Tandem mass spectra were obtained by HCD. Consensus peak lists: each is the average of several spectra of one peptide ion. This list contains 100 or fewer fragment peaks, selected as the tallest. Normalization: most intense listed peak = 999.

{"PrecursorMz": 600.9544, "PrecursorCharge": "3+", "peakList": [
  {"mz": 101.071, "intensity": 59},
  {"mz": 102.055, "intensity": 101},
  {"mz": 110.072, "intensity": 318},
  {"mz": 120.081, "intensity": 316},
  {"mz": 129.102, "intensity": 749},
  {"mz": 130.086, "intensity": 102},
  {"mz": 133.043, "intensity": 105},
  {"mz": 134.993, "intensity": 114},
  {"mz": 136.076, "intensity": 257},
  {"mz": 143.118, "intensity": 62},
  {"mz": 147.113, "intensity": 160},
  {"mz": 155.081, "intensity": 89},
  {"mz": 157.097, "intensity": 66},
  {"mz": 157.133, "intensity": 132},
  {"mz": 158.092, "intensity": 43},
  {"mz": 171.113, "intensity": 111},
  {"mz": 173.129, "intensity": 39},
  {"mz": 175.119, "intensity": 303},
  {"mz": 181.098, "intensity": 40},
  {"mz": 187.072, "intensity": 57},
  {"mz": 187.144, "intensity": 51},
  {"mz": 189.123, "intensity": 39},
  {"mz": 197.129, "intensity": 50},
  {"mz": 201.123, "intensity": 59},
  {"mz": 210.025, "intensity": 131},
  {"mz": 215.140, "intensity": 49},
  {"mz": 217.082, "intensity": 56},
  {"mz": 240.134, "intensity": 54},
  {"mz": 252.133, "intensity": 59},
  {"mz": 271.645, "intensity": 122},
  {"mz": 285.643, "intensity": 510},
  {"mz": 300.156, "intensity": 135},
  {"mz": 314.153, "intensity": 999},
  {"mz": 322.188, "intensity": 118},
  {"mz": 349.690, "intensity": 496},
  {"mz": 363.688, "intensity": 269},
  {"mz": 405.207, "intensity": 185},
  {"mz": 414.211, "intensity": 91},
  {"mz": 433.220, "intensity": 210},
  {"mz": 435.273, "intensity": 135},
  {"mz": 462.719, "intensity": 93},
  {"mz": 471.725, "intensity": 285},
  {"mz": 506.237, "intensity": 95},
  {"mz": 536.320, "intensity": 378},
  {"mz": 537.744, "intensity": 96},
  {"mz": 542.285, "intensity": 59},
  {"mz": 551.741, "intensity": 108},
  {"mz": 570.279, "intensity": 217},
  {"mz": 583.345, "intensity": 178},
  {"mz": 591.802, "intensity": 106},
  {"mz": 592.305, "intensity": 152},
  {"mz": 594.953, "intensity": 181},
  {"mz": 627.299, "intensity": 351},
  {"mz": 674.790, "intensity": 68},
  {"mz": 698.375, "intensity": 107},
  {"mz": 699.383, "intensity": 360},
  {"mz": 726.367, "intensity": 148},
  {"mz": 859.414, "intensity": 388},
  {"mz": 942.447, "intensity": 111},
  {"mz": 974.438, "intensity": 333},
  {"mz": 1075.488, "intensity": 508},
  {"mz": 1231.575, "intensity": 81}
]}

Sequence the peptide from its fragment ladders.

The neutral mass of the precursor (m/z 600.9544, 3+) is 1799.841 Da.

y series from the C-terminal end, starting value H2O + H+ (19.018):
y1 175.119: +156.101 = R
y2 322.188: +147.069 = F
y3 435.273: +113.085 = L/I
y4 536.320: +101.047 = T
y5 699.383: +163.063 = Y
y? 859.414: +160.031 = tentatively C + G, order unknown
y? 974.438: +115.024 = D
y? 1075.488: +101.050 = T
y? 1231.575: +156.087 = tentatively R, or G + V, order unknown
Interval from the last y ion to the full peptide (MH+): 569.27 = a gap of unknown composition

b series, read from the N-terminus, beginning at a proton (1.007):
b? 433.220: +432.213 = a gap of unknown composition
b? 570.279: +137.059 = H
b? 627.299: +57.020 = G
b? 726.367: +99.068 = V
b? 942.447: +216.080 = tentatively C + L/I, or D + T, or E + S, order unknown

Reading, N- to C-terminus: [432.213 Da]HGVTD[160.031 Da]YTLFR (unresolved stretches are given as masses). Each L may be isoleucine.

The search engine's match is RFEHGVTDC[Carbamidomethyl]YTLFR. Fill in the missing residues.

- RFE: calculated 432.212, observed 432.213
- C[Carbamidomethyl]: calculated 160.031, observed 160.031
Total: 1799.841 Da calculated, 1799.841 Da from the precursor.

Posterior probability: 99%
Assignments: {"175.119": "y1", "322.188": "y2", "435.273": "y3", "536.320": "y4", "699.383": "y5", "859.414": "y6", "974.438": "y7", "1075.488": "y8", "1231.575": "y10", "433.220": "b3", "570.279": "b4", "285.643": "b4++", "627.299": "b5", "314.153": "b5++", "726.367": "b6", "363.688": "b6++", "414.211": "b7++", "942.447": "b8", "471.725": "b8++", "551.741": "b9++", "158.092": "y1-NH3", "405.207": "b7-H2O++", "462.719": "b8-H2O++", "674.790": "b11-H2O++", "542.285": "a4", "698.375": "a6", "594.953": "p-H2O+++", "129.102": "internal-GV-CO", "157.097": "internal-GV", "173.129": "internal-VT-CO", "187.144": "internal-TL-CO", "197.129": "internal-TL-H2O", "201.123": "internal-VT", "215.140": "internal-TL", "217.082": "internal-TD", "102.055": "E immonium", "110.072": "H immonium", "120.081": "F immonium", "133.043": "C(cam) immonium", "136.076": "Y immonium"}